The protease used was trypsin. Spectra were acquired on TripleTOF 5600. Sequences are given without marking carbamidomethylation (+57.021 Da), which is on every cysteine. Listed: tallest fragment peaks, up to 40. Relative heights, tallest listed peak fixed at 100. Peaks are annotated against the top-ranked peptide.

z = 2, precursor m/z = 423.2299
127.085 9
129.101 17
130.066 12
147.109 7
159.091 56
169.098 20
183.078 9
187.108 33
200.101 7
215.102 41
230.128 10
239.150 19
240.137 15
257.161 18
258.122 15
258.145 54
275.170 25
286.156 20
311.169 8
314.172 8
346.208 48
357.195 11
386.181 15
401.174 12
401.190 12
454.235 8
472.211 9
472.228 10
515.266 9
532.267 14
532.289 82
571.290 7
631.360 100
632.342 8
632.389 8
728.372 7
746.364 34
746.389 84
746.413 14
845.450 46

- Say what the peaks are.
  y2 275.17, y3 346.21, y4 532.29, y5 631.36, y6 746.39, b2 215.10, b3 314.17, b5 571.29, y2-18 257.16, y2-17 258.15, y4-17 515.27, y6-18 728.37, a2 187.11, precursor 845.45, internal-AQ 200.10, internal-WA-28 230.13, internal-WA 258.12, internal-VW 286.16, internal-VWA 357.20, internal-WAQ 386.18, immonium W 159.09

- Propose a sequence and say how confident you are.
  VDVWAQK, probability 0.99

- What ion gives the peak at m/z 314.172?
  Peak m/z 314.172 -> b3: the first 3 residues (VDV), charge 1+.

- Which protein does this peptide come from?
  Tenascin-N (Tnn, Q80Z71), residues 773 to 779.

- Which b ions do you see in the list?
  b2, b3 and b5.

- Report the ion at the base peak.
  m/z 631.360 corresponds to y5, i.e. the last 5 residues (VWAQK), charge 1+.